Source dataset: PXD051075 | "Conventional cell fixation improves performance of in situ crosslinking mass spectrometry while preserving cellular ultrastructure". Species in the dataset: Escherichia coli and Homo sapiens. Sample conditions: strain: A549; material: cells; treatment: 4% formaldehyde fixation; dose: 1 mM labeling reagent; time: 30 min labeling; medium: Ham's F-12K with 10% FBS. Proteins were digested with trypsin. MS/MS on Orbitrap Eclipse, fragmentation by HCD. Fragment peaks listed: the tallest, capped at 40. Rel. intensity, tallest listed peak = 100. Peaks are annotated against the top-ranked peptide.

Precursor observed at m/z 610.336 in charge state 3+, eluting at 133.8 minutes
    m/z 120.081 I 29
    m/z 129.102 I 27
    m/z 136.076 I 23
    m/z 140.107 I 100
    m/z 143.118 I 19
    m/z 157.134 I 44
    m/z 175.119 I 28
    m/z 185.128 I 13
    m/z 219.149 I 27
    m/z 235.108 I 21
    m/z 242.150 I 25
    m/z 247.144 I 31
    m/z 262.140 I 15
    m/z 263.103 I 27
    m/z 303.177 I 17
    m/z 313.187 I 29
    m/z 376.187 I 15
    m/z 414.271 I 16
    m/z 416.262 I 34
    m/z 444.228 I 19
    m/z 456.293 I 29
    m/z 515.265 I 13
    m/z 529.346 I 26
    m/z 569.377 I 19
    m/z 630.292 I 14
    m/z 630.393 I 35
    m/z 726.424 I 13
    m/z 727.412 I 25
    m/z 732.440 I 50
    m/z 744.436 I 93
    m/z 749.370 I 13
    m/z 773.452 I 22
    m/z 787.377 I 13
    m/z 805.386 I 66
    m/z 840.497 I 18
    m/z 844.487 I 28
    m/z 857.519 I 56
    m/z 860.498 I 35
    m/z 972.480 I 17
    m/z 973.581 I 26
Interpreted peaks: 744.436 [y6+], 857.519 [y7+], 157.134 [a1+], 630.393 [y5+], 416.262 [y3+], 313.187 [b2+], 175.119 [y1+], 529.346 [y4+], 727.412 [y6-NH3+], 242.150 [internal GK(+56.03)], 444.228 [b3+], 840.497 [y7-NH3+], 303.177 [y2+], 972.480 [b8+], 630.292 [b5+], 726.424 [y6-H2O+], 185.128 [b1+], 515.265 [b4+]
Leading candidate: (+56.03)-KQMADTGK(+56.03)LNTLLQR 0.50 / K(+56.03)QMADTGK(+56.03)LNTLLQR 0.40
The fragments leave the site open.
Species: Homo sapiens